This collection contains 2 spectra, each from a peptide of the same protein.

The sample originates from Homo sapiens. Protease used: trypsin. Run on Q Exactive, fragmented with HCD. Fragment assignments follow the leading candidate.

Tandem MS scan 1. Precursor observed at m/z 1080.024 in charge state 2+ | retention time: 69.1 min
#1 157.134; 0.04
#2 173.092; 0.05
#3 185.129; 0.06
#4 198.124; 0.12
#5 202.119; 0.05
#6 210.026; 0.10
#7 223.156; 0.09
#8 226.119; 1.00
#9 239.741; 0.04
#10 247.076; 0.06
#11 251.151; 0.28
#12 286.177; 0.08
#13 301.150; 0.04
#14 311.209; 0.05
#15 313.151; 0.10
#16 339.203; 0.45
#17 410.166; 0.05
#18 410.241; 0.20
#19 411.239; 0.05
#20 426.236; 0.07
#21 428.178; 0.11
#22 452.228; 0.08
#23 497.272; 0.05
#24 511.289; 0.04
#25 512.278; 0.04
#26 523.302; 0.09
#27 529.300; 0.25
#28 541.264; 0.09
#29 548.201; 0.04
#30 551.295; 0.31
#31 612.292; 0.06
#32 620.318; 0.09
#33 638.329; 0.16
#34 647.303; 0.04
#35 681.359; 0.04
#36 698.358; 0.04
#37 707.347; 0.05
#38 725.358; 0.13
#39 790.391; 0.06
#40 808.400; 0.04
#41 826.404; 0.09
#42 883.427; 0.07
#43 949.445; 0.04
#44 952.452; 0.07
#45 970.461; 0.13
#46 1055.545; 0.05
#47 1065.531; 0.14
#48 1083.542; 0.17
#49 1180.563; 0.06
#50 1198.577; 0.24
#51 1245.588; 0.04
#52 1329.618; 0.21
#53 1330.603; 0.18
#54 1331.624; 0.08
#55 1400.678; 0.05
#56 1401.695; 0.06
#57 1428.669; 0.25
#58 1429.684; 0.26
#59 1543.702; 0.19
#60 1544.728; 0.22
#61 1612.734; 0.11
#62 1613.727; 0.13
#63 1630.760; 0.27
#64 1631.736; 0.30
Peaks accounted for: LA-CO internal at 157.134, y2-H2O at 173.092, LA internal at 185.129, PQ-CO internal at 198.124, a2 at 223.156, PQ internal at 226.119, DM internal at 247.076, b2 at 251.151, y3-H2O at 286.177, SNV internal at 301.150, SPQ internal at 313.151, PQL internal at 339.203, PQLA internal at 410.241, SPQL internal at 426.236, DSPQ internal at 428.178, b4 at 452.228, y5-H2O at 511.289, y5-NH3 at 512.278, a5 at 523.302, y5 at 529.300, b5 at 551.295, b6-H2O at 620.318, b6 at 638.329, b7-H2O at 707.347, b7 at 725.358, b8-H2O at 808.400, b8 at 826.404, b9 at 883.427, b10-H2O at 952.452, b10 at 970.461, a11 at 1055.545, b11-H2O at 1065.531, b11 at 1083.542, b12-H2O at 1180.563, b12 at 1198.577, b13 at 1329.618, b14 at 1428.669, b14 13C at 1429.684, b15 at 1543.702, b16-H2O at 1612.734, b16-NH3 at 1613.727, b16 at 1630.760
Assignment: HLSNVSSTGSIDMVDSPQLAT
Certainty: 0.99

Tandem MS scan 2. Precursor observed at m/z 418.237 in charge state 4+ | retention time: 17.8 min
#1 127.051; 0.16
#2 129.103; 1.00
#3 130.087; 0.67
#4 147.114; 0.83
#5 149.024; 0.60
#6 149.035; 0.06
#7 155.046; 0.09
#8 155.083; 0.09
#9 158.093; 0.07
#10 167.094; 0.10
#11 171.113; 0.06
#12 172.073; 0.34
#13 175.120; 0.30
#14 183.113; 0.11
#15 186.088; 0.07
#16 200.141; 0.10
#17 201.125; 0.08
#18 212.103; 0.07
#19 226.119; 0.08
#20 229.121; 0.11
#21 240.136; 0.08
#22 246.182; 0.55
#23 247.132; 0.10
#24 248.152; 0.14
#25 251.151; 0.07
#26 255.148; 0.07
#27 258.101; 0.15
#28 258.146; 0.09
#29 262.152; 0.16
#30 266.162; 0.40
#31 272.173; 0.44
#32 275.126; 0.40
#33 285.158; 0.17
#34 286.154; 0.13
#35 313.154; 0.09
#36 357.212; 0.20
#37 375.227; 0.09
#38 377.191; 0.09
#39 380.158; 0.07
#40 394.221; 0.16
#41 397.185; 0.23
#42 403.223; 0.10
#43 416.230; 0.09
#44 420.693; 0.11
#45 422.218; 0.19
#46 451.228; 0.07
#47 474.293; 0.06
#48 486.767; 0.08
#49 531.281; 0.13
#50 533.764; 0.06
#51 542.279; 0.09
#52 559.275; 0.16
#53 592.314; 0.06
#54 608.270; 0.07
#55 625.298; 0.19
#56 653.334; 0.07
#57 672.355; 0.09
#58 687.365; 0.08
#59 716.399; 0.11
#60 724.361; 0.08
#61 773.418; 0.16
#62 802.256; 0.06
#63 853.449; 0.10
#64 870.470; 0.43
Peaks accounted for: y1-H2O at 129.103, y1-NH3 at 130.087, y1 at 147.114, b2 at 171.113, GGG internal at 172.073, PGG internal at 212.103, y2 at 246.182, b3 at 285.158, y3-H2O at 357.212, y3 at 375.227, PGGGQ internal at 397.185, HHK internal at 403.223, GNIH internal at 422.218, y4 at 474.293, b6 at 672.355, y7 at 716.399, y8 at 773.418, y9-NH3 at 853.449, y9 at 870.470
Assignment: LGNIHHKPGGGQVEVK
Certainty: 0.99

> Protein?
Microtubule-associated protein tau (MAPT, P10636).

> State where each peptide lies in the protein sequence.
LGNIHHKPGGGQVEVK (642-657), HLSNVSSTGSIDMVDSPQLAT (724-744).

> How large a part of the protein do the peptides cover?
Coverage: 37 of 758 residues, 5%.